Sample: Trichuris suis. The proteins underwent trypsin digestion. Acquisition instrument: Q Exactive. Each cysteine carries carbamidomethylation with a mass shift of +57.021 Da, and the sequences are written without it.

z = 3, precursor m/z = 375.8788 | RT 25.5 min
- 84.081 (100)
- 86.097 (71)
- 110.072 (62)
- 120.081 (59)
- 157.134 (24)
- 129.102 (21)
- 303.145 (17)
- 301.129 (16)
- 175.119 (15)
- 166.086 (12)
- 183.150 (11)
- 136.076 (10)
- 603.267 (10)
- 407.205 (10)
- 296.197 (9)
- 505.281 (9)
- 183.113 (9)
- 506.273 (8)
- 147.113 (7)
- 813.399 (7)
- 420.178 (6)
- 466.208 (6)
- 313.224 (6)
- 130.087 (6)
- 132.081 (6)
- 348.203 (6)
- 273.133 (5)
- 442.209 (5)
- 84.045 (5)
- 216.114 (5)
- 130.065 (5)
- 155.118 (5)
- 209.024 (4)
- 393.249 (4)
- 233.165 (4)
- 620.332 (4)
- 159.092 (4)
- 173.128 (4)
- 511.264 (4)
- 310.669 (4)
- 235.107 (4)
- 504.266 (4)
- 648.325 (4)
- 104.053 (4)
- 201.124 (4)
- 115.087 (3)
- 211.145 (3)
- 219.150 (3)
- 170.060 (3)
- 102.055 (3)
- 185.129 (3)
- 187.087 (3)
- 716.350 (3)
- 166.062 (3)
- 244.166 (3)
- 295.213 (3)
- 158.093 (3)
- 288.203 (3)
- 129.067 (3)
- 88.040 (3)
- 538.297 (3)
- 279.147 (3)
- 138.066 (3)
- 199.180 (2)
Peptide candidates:
1. KAIPIHYHF - 0.99
Mods: none; Formula: C56H80N14O11; Calculated monoisotopic mass: 1124.6131 Da; Error: +1.3 ppm; Matched intensity: 72%; Bonds covered: 6 of 8; Species: Trichuris suis; Neutral mass: 1124.615 Da; Residues the ladder does not order: K1-I3
Peak annotations: 84.08 imm K-NH3; 86.10 imm L/I; 110.07 imm H; 120.08 imm F; 157.13 int(AI-CO); 303.15 y2; 301.13 int(HY); 166.09 y1; 183.15 int(IP-CO); 136.08 imm Y; 603.27 y4; 407.21 y6^2+; 296.20 b3-NH3; 183.11 b2-NH3; 813.40 y6; 466.21 y3; 313.22 b3; 348.20 int(PIH); 273.13 int(HY-CO); 393.25 b4-NH3; 511.26 int(PIHY); 648.33 int(PIHYH); 211.15 int(IP); 185.13 int(AI); 716.35 y5; 295.21 b3-H2O